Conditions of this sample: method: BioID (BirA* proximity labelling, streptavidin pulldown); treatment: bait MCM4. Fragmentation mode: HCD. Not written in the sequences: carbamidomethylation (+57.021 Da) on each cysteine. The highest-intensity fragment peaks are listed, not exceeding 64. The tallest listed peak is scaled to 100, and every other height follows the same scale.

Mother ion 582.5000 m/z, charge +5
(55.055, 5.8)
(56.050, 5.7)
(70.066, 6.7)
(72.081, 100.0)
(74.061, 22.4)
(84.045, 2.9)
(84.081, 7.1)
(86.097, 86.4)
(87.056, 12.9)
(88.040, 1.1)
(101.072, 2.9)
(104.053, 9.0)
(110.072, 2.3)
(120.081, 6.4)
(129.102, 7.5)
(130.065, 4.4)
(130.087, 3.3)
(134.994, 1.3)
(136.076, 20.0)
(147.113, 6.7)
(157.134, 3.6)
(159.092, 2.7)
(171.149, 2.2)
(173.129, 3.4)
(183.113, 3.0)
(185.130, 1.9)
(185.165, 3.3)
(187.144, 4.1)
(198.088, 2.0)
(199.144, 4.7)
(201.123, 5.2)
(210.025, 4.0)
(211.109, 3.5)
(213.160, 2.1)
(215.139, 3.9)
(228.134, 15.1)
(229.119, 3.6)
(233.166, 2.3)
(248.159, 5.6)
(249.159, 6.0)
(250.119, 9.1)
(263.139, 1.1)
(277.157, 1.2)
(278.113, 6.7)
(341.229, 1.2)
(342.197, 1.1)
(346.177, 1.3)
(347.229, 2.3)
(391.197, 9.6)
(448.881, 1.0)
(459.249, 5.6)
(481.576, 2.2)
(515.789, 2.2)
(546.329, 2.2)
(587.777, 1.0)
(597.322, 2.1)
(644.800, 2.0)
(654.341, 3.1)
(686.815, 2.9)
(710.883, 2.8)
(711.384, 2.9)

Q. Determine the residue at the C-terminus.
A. K = lysine.

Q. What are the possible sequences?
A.
  ALREENKSDMNTVLNYIFSHAQVTK (0.99)

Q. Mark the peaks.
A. 72.081 V immonium | 74.061 y1++ | 84.045 E-H2O immonium | 84.081 K-NH3 immonium | 86.097 L/I immonium | 87.056 N immonium | 88.040 D immonium | 101.072 Q immonium | 104.053 M immonium | 110.072 H immonium | 120.081 F immonium | 129.102 y1-H2O | 130.087 y1-NH3 | 136.076 Y immonium | 147.113 y1 | 157.134 a2 | 173.129 int(TV-CO) | 183.113 int(TV-H2O) | 185.130 b2 | 185.165 int(VL-CO) | 201.123 int(TV) | 213.160 int(VL) | 228.134 int(LN) | 248.159 y2 | 249.159 int(YI-CO) | 250.119 int(NY-CO) | 277.157 int(YI) | 278.113 int(NY) | 341.229 b3 | 342.197 y6++ | 347.229 y3 | 391.197 int(LNY) | 459.249 y8++ | 515.789 y9++ | 546.329 y5 | 587.777 b10++ | 597.322 y10++ | 644.800 b11++ | 654.341 y11++ | 686.815 b12-NH3++ | 710.883 y12++ | 711.384 y12++ iso1

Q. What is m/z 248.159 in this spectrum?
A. m/z 248.159 = y2; the last 2 residues (TK), charge 1+.

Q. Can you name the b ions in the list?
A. b2, b3, b10 and b11.